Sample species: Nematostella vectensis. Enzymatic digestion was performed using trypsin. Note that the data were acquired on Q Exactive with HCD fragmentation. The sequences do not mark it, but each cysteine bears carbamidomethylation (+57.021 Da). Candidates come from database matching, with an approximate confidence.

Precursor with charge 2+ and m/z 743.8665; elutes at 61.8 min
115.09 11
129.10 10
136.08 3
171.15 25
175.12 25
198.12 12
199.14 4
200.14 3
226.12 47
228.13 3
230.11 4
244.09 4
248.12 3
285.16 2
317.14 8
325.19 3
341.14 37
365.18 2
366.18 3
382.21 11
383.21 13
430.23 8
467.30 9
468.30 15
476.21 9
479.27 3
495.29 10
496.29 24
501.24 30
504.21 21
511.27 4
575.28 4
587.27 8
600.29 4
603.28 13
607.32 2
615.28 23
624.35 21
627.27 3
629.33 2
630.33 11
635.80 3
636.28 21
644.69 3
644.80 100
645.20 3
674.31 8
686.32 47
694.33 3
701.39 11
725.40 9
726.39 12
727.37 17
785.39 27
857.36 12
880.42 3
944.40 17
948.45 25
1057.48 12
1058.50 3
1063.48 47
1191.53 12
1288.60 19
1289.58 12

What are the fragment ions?
136.08  immonium Y
171.15  a2
175.12  y1
198.12  int PQ-CO
199.14  b2
226.12  int PQ
244.09  int QD
285.16  int VAN
325.19  int VPQ
341.14  int PQD
382.21  int VANP
501.24  y4
504.21  int PQDY
587.27  y10-H2O++
603.28  int PQDYV
615.28  y5
635.80  y11-H2O++
636.28  y11-NH3++
644.80  y11++
686.32  y6
694.33  y12++
785.39  y7
948.45  y8
1063.48  y9
1191.53  y10
1288.60  y11

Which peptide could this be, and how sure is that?
VVPQDYVANPNDR [99%]

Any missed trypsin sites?
Missed sites: 0.

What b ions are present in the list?
b2.

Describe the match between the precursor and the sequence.
By calculation the m/z is 743.8679, which means an error of -1.9 ppm.

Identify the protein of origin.
Uncharacterized protein (NEMVEDRAFT_v1g243450, A7S7W7), residues 93 to 105.